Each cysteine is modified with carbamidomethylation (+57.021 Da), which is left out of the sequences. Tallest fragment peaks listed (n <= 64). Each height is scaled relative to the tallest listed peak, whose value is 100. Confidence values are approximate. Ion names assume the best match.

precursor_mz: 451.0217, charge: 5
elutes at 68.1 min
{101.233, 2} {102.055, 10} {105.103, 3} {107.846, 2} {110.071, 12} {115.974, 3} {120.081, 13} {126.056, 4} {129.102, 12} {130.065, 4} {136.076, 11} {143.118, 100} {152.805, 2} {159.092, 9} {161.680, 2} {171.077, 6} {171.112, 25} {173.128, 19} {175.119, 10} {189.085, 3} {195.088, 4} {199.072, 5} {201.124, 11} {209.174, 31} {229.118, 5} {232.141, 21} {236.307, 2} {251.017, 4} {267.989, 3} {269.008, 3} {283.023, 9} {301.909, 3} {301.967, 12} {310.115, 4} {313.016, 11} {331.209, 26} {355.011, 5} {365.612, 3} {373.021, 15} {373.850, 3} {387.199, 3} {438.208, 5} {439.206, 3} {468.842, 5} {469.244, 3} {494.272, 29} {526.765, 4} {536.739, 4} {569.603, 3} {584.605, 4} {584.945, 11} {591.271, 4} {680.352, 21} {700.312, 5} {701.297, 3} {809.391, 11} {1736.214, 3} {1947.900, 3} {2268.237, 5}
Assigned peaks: 175.119 y1 +R; 232.141 y2 +G; 331.209 y3 +V; 494.272 y4 +Y; 680.352 y5 +W; 526.765 y8(2+) +DKE; 584.605 y14(3+); 171.112 b2 +AV; 809.391 b8; 469.244 b9(2+) +K; 143.118 a2; 173.128 internal-SL-CO; 195.088 internal-GH; 201.124 internal-SL; 229.118 internal-VE; 310.115 internal-N[Deamidated]GH; 438.208 internal-N[Deamidated]GHK; 102.055 immonium E; 110.071 immonium H; 120.081 immonium F; 136.076 immonium Y; 159.092 immonium W
Candidate: AVESLN[Deamidated]GHKFDDKEWYVGR
Assignment confidence: very likely, 85%
Alternative assignments: none in contention
Modified residues: deamidation on N6 | Monoisotopic mass: 2250.0705 Da | Mass error: +0.7 ppm | Bonds covered: 10 of 18

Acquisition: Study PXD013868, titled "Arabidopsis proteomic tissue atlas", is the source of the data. Sample: Arabidopsis thaliana. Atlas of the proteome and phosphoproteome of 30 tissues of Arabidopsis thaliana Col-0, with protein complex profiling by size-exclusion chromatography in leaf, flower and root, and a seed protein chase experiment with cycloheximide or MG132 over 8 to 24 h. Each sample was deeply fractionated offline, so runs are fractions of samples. Sample conditions: strain: Columbia-0; genotype: wild type. The sample was digested using trypsin. Peptides were fragmented with HCD and the spectra were recorded on Q Exactive HF.